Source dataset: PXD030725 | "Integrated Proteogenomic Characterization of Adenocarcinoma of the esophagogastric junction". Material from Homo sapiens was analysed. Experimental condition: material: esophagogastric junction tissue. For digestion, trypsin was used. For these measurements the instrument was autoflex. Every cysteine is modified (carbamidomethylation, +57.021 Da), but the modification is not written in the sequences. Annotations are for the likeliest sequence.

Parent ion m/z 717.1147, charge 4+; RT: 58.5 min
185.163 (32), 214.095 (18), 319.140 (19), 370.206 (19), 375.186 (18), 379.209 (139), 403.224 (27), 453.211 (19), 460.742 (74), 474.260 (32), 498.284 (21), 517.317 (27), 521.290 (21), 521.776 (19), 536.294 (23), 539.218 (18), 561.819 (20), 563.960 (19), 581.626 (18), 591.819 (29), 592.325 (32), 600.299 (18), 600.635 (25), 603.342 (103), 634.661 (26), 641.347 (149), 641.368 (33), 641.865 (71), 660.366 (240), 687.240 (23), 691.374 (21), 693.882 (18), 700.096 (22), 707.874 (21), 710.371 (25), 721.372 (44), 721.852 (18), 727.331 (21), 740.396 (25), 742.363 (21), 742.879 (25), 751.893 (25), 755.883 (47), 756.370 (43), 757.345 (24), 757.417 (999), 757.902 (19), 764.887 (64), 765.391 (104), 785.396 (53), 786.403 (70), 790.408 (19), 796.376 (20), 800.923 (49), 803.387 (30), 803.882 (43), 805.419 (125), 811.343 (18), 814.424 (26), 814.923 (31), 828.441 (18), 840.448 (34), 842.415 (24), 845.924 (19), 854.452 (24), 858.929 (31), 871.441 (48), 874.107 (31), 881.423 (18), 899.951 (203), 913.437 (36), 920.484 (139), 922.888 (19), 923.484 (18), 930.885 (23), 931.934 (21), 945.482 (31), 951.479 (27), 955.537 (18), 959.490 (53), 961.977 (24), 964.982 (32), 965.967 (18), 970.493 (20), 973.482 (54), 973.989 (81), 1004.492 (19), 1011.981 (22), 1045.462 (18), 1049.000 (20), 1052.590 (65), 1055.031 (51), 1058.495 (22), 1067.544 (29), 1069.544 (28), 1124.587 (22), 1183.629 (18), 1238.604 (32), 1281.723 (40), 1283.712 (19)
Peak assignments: int(NGF) (319.140), y7-H2O++ (370.206), y7++ (379.209), y3 (403.224), y8++ (460.742), b10++ (591.819), b10++ M+1 (592.325), b16+++ (600.299), b16+++ M+1 (600.635), y5 (603.342), b11++ (641.347), y6 (660.366), b12++ (721.372), y7-NH3 (740.396), b13-H2O++ (755.883), b13-NH3++ (756.370), y7 (757.417), b13++ (764.887), b13++ M+1 (765.391), b14-H2O++ (805.419), b14++ (814.424), b14++ M+1 (814.923), b7 (842.415), b15++ (871.441), b16++ (899.951), y8 (920.484), b17-NH3++ (964.982), b17++ (973.482), b17++ M+1 (973.989), b18++ (1055.031), y9 (1067.544), b9 (1069.544), y10 (1124.587), y11 (1238.604), b11 (1281.723)
Candidate: TQPLQHHNLLVCSVNGFYPGSIEVR (confident, 99%)
Formula: C127H197N37O37S
Theoretical neutral mass: 2864.4392 Da
Precursor mass error: -3.3 ppm
Matched intensity: 65%
Cleavages seen: 14 of 24
Protein: HLA class II histocompatibility antigen, DR beta 4 chain (HLA-DRB4, P13762)
Protein's organism: Homo sapiens
Precursor neutral mass: 2864.430 Da
Order not fixed by the main ion series: T1-H7, N8-L9, S21-I22, E23-R25